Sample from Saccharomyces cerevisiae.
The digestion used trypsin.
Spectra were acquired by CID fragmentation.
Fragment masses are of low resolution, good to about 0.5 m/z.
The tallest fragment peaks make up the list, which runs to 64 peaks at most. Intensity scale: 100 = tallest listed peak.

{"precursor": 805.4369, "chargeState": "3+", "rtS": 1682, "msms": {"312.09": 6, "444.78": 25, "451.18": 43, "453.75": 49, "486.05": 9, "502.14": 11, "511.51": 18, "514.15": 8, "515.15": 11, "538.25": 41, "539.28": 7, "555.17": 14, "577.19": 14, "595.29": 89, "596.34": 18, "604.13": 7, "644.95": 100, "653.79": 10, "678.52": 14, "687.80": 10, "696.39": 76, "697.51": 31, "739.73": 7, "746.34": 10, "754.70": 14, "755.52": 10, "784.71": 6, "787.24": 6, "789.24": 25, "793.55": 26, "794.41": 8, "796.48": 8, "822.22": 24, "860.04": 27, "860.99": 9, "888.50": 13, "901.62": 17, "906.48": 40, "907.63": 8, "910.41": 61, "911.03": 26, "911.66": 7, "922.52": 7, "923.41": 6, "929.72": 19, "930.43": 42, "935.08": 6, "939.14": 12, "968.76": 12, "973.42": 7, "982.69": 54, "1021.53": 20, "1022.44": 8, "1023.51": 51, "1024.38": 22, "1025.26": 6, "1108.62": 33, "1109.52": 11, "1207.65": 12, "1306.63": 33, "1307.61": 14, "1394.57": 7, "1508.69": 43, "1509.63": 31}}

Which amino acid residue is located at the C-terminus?
K, lysine.

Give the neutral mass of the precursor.
Neutral mass: 2413.289 Da; formula: (m/z − 1.00728) × 3.

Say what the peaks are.
451.18 y1; 453.75 y6^2; 511.51 y7^2; 538.25 y2; 539.28 y2 iso1; 555.17 y8^2; 595.29 y3; 596.34 y3 iso1; 644.95 b9-18^2; 653.79 b9^2; 696.39 y4; 754.70 b11^2; 860.04 b13^2 or y14-18^2; 888.50 y6-18; 901.62 b14-18^2; 906.48 y6; 907.63 y6 iso1; 910.41 b14^2; 922.52 b5; 939.14 b15^2; 973.42 b16-18^2; 982.69 b16^2; 1021.53 y7; 1022.44 y7 iso1; 1023.51 b6; 1024.38 b6 iso1; 1108.62 y8; 1109.52 y8 iso1; 1207.65 y9 or b8; 1306.63 b9; 1307.61 b9 iso1; 1508.69 b11; 1509.63 b11 iso1

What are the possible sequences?
[+304.2054]-PIYEDTPSVSDPLTGSK[+304.2054], very strong, 99%

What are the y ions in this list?
y1, y2, y3, y4, y6, y7 and y8.

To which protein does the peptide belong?
Coatomer subunit alpha (COP1, P53622), residues 1156 to 1172.

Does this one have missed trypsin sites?
None were missed.